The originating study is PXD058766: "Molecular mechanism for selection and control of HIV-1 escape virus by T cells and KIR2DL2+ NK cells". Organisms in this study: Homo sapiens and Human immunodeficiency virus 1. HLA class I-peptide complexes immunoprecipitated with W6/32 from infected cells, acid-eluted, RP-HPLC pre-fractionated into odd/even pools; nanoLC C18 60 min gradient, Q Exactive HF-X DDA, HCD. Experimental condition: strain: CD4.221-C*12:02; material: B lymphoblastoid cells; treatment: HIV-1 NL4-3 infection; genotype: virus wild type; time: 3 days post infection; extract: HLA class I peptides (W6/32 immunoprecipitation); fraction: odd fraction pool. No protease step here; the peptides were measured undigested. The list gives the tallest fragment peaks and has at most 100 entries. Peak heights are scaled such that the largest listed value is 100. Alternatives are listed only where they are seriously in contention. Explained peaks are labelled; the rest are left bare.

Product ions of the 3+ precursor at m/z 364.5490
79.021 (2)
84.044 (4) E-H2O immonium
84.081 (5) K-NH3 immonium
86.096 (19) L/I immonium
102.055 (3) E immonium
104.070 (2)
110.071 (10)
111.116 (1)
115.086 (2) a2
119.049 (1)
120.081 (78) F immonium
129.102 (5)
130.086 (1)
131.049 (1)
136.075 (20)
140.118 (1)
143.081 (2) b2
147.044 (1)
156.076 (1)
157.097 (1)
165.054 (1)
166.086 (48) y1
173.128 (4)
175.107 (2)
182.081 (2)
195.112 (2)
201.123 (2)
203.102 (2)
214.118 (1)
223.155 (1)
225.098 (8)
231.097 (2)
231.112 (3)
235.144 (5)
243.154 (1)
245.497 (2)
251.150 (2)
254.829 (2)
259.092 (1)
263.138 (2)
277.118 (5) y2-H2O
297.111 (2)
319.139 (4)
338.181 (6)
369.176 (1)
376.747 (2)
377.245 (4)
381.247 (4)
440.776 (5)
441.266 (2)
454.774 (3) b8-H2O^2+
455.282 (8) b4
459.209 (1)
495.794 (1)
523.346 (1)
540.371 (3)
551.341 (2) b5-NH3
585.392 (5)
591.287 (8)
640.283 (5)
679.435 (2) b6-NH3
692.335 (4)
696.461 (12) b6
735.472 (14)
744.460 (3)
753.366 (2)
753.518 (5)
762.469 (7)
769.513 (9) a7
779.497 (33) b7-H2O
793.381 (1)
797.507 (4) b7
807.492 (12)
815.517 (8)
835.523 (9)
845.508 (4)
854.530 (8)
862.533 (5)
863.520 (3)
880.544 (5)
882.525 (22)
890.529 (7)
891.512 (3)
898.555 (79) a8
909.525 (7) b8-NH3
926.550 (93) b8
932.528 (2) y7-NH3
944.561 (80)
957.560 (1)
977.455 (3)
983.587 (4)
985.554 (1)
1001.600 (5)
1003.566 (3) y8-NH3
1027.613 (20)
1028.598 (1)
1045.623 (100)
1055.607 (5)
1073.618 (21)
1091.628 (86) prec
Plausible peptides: {"AARRIKTEF": "98%"}
Mods: none; Formula: C48H82N16O13; Calculated monoisotopic mass: 1090.6247 Da; Error: +0.4 ppm; Intensity explained: 50%; Bonds covered: 5 of 8; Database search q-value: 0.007; Precursor neutral mass: 1090.625 Da; Residues whose order the peaks leave open: I5-K6
Further peaks fit a co-eluting peptide: LSHLPSHHY (3+, m/z 364.19): y1 (182.081), b2 (201.123), y2 (319.139), b3 (338.181), y5 (640.283), y6 (753.366), y8 (977.455)